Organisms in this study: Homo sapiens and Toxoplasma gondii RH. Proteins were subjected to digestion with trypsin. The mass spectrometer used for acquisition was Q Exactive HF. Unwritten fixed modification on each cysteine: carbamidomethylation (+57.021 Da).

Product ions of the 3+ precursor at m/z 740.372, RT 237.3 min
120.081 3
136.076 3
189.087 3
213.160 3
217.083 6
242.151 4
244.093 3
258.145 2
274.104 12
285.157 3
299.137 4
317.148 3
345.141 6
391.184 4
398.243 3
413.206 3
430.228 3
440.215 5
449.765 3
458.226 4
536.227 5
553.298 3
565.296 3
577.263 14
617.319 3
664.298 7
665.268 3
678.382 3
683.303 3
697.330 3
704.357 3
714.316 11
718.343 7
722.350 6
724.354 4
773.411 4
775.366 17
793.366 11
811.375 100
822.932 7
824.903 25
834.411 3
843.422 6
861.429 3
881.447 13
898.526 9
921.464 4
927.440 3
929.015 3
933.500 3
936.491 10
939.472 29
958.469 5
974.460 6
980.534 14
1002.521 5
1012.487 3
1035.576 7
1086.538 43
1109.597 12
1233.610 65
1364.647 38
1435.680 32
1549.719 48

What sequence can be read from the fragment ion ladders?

The neutral mass is 2218.094 Da for the 3+ precursor at m/z 740.372.

y-ion ladder, read starting at the C-terminus, from H2O plus a proton (19.018):
y ion 391.184: +372.166 = possibly W + W
y ion 577.263: +186.079 = W
y ion 714.316: +137.053 = H
y ion 811.375: +97.059 = P
y ion 939.472: +128.097 = K
y ion 1086.538: +147.066 = F
y ion 1233.610: +147.072 = F
y ion 1364.647: +131.037 = M
y ion 1435.680: +71.033 = A
y ion 1549.719: +114.039 = N
MH+ minus the last y ion: 669.38 = a gap that this step does not resolve

From the N-terminus, the b series, with one proton (1.007) as its origin:
b2 217.083: +216.076 = a mass that would fit D + T, or E + S
b3 274.104: +57.021 = G
b4 345.141: +71.037 = A
b5 458.226: +113.085 = L/I

Given the precursor mass, the b ion at 458.226 and the y ion at 1549.719 break bonds that are 212.16 apart: a mass that would fit L/I + V

What the steps support is [216.076]GAL[212.16]NAMFFKPHW[372.166]; they leave the rest open. L stands for leucine or isoleucine, which have the same mass.

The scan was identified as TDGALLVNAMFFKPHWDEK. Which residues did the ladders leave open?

TD weighs 216.075, for the gap of 216.076.
LV weighs 212.152, for the gap of 212.16.
DEK weighs 372.164, for the gap of 372.166.
Total: 2218.088 Da calculated, 2218.094 Da from the precursor.

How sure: very strong, 99%
Peak annotations:
391.184  y3
577.263  y4
714.316  y5
811.375  y6
939.472  y7
1086.538  y8
1233.610  y9
1364.647  y10
1435.680  y11
718.343  y11^2
1549.719  y12
775.366  y12^2
824.903  y13^2
881.447  y14^2
217.083  b2
274.104  b3
345.141  b4
458.226  b5
258.145  y2-H2O
793.366  y6-H2O
921.464  y7-H2O
440.215  b5-H2O
553.298  b6-H2O
189.087  a2
317.148  a4
430.228  a5
213.160  int(LV)
242.151  int(GAL)
244.093  int(DGA)
285.157  int(VNA)
398.243  int(LVNA)
536.227  int(PHWD)
665.268  int(PHWDE)
120.081  imm. F